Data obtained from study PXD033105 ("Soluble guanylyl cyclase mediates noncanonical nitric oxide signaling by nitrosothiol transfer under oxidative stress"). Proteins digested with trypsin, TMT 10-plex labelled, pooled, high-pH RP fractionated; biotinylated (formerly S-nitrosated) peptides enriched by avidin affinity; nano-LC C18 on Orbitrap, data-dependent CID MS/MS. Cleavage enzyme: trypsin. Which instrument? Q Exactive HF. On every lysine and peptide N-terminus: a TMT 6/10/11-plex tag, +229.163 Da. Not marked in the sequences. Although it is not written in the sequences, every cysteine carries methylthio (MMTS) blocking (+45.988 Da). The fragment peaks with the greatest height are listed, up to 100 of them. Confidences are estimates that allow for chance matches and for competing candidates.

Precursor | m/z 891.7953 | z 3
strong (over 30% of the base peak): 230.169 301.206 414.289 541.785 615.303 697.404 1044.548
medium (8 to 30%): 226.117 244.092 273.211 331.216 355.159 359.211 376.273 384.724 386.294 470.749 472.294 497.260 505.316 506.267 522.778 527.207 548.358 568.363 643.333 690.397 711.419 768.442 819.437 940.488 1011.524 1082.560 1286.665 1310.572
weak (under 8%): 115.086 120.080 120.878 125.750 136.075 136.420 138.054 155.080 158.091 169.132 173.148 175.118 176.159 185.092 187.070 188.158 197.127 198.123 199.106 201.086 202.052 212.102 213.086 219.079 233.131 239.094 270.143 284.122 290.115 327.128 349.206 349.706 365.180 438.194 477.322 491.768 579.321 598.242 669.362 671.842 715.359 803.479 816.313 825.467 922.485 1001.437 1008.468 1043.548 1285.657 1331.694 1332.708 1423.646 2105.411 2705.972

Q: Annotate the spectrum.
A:
1044.548  y7
414.289  b2
230.169  cleaved tag
697.404  b5
301.206  b1
522.778  y7 2+
940.488  b8
376.273  y1
1082.560  b10
690.397  y4
226.117  internal PQ
1011.524  b9
244.092  internal AGD
527.207  internal PGEAGD
273.211  a1
386.294  a2
355.159  internal PQE
768.442  b6
819.437  y5
505.316  y2
568.363  b4
825.467  b7
284.122  internal PGE
219.079  internal AM[Oxidation]
1331.694  y10
155.080  internal PG
922.485  b8-H2O
579.321  y8 2+
198.123  internal PQ-CO
187.070  internal GE
290.115  internal AAM[Oxidation]
201.086  internal EA

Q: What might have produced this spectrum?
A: AIPGEAGDAAM[Oxidation]LSSLPQEGQEK, very high

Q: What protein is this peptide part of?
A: Regulator of microtubule dynamics protein 3 (Rmdn3, Q66H15, Rattus norvegicus), residues 68 to 89.

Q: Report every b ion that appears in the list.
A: b1, b2, b4, b5, b6, b7, b8, b9 and b10.

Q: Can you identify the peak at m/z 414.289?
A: m/z 414.289 is labelled b2, which refers to the first 2 residues (AI), charge 1+.